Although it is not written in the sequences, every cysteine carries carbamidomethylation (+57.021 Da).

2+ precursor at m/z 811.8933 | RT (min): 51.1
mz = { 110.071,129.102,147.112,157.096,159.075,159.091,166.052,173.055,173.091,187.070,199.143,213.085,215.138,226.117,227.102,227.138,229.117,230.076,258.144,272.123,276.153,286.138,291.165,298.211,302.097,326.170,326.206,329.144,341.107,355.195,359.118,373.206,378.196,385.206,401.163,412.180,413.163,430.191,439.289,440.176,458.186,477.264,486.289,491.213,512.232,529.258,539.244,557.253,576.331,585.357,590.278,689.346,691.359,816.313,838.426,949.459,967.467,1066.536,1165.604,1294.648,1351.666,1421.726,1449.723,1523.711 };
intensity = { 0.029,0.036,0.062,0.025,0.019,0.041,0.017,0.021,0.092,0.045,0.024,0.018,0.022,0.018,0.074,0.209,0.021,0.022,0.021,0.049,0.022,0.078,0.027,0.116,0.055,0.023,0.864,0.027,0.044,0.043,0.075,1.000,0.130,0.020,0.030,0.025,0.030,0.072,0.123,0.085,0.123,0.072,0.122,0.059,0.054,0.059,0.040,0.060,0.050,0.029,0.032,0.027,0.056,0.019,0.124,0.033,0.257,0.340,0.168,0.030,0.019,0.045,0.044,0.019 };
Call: VGDGEVVEFDVVSGSK
Confidence: confident, 99%
Elemental formula: C70H111N17O27
Monoisotopic mass: 1621.7835 Da
Backbone bonds with an ion: 14 of 15
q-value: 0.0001
Precursor neutral mass: 1621.772 Da
Residues whose order the peaks leave open: G14-S15
Marked peaks: y10 = 1066.54, y9 = 967.47, y11 = 1165.60, y4 = 378.20, y8 = 838.43, b5 = 458.19, b5-H2O = 440.18, GEV internal = 286.14, GDGE internal = 359.12, a5 = 430.19, y5 = 477.26, y1 = 147.11, b6 = 557.25, a6 = 529.26, VEFD internal = 491.21, y7 = 691.36, DGE internal = 302.10, y6 = 576.33, b3 = 272.12, b6-H2O = 539.24, a2 = 129.10, y9-H2O = 949.46, y12 = 1294.65, DGEV internal = 401.16, y3 = 291.17, b4 = 329.14, b2 = 157.10, GDG internal = 230.08, GEVV internal = 385.21, y15 = 1523.71, y13 = 1351.67

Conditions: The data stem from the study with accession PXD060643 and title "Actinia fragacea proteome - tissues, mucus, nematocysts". Taxonomy: Actinia fragacea. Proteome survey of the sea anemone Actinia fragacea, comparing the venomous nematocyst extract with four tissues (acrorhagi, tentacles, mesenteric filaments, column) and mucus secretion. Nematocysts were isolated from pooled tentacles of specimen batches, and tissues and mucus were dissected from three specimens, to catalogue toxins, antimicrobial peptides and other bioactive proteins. The sample was digested using trypsin. Which instrument and fragmentation? Q Exactive HF and HCD.